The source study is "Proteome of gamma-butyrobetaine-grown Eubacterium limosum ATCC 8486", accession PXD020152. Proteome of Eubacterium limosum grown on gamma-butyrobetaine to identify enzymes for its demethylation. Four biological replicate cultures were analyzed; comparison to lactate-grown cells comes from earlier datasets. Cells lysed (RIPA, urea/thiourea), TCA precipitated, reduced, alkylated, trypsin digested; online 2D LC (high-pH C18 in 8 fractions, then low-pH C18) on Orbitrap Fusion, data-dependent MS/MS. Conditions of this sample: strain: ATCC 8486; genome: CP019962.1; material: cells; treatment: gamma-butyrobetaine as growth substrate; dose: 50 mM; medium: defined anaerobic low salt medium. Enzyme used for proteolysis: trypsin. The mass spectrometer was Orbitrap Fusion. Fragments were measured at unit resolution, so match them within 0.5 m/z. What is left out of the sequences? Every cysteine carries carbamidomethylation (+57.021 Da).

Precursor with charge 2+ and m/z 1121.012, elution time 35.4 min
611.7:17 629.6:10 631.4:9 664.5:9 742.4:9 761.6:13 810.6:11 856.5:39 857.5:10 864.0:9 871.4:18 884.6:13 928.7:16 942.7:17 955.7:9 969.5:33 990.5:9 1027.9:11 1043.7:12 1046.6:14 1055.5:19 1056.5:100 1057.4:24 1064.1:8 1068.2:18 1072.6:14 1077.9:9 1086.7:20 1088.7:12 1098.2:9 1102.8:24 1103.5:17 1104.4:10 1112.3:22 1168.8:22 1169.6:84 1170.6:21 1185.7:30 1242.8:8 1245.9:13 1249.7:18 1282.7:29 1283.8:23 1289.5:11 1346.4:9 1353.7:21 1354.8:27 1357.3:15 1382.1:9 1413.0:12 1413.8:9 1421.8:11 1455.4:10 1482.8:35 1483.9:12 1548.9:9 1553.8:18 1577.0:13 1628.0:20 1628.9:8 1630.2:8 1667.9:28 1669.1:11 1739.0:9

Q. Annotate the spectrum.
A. 856.5 [y7], 857.5 [y7 isotope], 871.4 [b9-NH3], 969.5 [y8], 1055.5 [b11-NH3], 1056.5 [y9], 1057.4 [y9 isotope], 1072.6 [b11], 1112.3 [precursor-H2O++], 1169.6 [y10], 1170.6 [y10 isotope], 1185.7 [b12], 1282.7 [y11], 1283.8 [y11 isotope], 1353.7 [y12], 1482.8 [y13], 1483.9 [y13 isotope], 1553.8 [y14], 1667.9 [y15], 1739.0 [y16]

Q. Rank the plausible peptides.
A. VGDCAANAEAILSLCAESFDK [0.99]